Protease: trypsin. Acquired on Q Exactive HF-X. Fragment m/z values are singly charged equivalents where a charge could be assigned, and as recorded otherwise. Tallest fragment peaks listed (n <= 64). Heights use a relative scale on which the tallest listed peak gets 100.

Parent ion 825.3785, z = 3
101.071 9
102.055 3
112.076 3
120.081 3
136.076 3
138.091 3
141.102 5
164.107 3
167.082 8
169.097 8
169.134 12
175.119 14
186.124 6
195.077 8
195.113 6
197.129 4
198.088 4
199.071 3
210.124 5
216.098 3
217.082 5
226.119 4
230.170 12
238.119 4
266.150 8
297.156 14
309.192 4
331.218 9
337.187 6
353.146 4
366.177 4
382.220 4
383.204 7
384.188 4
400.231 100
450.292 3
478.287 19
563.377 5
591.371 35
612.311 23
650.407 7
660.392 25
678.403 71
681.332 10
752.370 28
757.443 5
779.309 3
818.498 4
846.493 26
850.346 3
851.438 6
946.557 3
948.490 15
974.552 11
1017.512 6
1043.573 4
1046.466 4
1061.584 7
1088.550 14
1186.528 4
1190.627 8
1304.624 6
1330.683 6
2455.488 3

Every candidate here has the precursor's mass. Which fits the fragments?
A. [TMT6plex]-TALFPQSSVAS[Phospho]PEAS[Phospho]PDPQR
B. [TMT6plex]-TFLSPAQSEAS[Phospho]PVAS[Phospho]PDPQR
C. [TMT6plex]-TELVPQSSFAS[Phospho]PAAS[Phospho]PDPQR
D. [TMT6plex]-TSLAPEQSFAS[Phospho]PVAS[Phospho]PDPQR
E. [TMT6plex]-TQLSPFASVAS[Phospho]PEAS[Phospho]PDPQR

Chosen: B ([TMT6plex]-TFLSPAQSEAS[Phospho]PVAS[Phospho]PDPQR). b and y ions matched: 8 for A, 14 for B, 6 for C, 9 for D and 8 for E.

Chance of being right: 0.99
Fragment annotation:
175.119 y1
400.231 y3
612.311 y5
779.309 y6
850.346 y7
1046.466 y9
331.218 b1
478.287 b2
591.371 b3
678.403 b4
846.493 b6
974.552 b7
1061.584 b8
1190.627 b9
382.220 y3-H2O
383.204 y3-NH3
681.332 y6-H3PO4
752.370 y7-H3PO4
851.438 y8-H3PO4
948.490 y9-H3PO4
1186.528 y11-H3PO4
660.392 b4-H2O
757.443 b5-H2O
1043.573 b8-H2O
1330.683 b11-H3PO4
450.292 a2
563.377 a3
650.407 a4
818.498 a6
946.557 a7
141.102 internal PA-CO
169.097 internal PA
169.134 internal PV-CO
197.129 internal PV
198.088 internal QS-H2O
199.071 internal SE-H2O
216.098 internal QS
217.082 internal SE
226.119 internal PQ
297.156 internal PAQ
384.188 internal SPAQ
101.071 imm(Q)
102.055 imm(E)
120.081 imm(F)
230.170 cleaved tag